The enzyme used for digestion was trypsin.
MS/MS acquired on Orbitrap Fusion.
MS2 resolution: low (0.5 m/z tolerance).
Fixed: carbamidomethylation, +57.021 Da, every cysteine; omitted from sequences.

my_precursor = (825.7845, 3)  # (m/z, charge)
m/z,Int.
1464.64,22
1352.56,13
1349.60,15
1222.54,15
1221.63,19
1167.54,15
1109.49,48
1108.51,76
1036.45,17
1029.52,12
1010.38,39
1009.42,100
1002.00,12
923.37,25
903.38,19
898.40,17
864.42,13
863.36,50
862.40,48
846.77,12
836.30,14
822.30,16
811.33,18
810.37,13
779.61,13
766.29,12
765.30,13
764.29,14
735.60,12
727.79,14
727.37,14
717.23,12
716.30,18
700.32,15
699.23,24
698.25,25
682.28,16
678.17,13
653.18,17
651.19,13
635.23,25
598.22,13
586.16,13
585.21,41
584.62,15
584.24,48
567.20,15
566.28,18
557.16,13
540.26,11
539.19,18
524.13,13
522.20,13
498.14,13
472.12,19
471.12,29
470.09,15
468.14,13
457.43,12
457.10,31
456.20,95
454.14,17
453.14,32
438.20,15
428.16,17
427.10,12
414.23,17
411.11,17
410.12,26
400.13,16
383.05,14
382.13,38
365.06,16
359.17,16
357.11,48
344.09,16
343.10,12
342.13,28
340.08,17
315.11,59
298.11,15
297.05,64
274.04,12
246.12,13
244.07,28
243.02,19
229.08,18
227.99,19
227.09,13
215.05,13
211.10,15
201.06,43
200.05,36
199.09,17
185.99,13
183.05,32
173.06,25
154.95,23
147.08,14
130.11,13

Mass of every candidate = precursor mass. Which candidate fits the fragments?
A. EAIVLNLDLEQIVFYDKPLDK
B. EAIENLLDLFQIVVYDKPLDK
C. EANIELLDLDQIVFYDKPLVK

Answer: C
Matches (b and y ions) = 4 for A, 9 for B and 20 for C.

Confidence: confident
Fragment assignments:
  147.08 y1
  173.06 a2
  183.05 b2-H2O
  201.06 b2
  246.12 y2
  297.05 b3-H2O
  315.11 b3
  342.13 y3-NH3
  359.17 y3
  400.13 a4
  410.12 b4-H2O
  428.16 b4
  438.20 y4-H2O
  456.20 y4
  457.10 y4 13C
  539.19 b5-H2O
  557.16 b5
  566.28 y5-H2O
  584.24 y5
  653.18 b6-NH3
  682.28 y6-NH3
  846.77 y14++
  862.40 y7
  898.40 b8
  903.38 y15++
  1009.42 y8
  1108.51 y9
  1109.49 y9 13C
  1221.63 y10
  1222.54 y10 13C
  1349.60 y11 or b12-H2O
  1464.64 y12